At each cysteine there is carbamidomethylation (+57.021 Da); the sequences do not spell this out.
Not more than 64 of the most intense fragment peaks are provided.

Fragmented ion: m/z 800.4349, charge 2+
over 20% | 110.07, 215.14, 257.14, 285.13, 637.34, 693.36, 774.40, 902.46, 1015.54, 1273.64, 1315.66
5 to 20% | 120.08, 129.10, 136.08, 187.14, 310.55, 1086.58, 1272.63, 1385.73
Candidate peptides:
1. LTLGEALQHPFFAR, very strong, 99%
Chemical formula: C75H114N20O19
Monoisotopic mass: 1598.8569 Da
Matched intensity: 74%
Bond coverage: 7 of 13
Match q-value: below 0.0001
Source protein: Dual specificity protein kinase CLK2 (CLK2, P49760)
Taxon: Homo sapiens
Fragment matches: 110.07 imm H, 120.08 imm F, 187.14 a2, 215.14 b2, 637.34 y5, 693.36 y12++, 774.40 y6, 902.46 y7, 1015.54 y8, 1086.58 y9, 1272.63 y11, 1273.64 y11 isotope, 1385.73 y12

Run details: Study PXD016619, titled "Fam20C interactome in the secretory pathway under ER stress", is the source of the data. This sample is of Homo sapiens origin. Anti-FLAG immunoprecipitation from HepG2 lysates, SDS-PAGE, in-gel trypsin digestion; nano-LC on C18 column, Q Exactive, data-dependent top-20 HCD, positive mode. Sample conditions: strain: HepG2; material: cells; genotype: FLAG-tagged Fam20C overexpression; extract: anti-FLAG immunoprecipitation, in-gel digest. The peptides come from proteins digested with trypsin. Acquired on Q Exactive with HCD.